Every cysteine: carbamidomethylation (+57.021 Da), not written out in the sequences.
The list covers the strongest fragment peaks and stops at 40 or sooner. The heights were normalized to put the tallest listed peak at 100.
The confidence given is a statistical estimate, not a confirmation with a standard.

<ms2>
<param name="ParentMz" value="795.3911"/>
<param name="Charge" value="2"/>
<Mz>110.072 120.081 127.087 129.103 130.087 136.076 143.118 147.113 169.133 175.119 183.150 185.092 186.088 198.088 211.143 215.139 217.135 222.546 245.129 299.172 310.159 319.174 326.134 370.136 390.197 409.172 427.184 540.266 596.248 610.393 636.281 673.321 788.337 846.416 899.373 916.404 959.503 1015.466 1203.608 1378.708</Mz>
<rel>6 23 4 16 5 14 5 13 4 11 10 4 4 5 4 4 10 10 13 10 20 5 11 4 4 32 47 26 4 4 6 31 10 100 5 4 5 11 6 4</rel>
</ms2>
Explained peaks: 120.081 imm. F, 175.119 y1, 198.088 b3-H2O, 319.174 y3, 370.136 b5-NH3, 636.281 y6, 846.416 y8, 959.503 y9, 1203.608 y11
Best hit: GGTNGPFIPIGMESGR
How sure: good
Modified residues: none
Formula: C68H108N20O22S
Bond coverage: 6 of 15
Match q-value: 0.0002
Protein: Vacuolar protein sorting-associated protein (SMACR_09548, A0A8S8ZY54)
Location: 3106-3121
Species: Sordaria macrospora
Residues the ladder does not order: G1-G5, P6-F7, P9-I10, G11-E13, S14-G15

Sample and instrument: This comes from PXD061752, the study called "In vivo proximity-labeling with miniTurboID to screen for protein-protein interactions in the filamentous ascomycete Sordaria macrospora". The sample is from Sordaria macrospora. The sample: material: mycelium, biotin affinity-enriched proteins; medium: Biomalt maize medium. The enzyme used for digestion was trypsin. Acquisition instrument: Q Exactive HF. Fragments with a clear isotope pattern were recalculated as singly charged ions.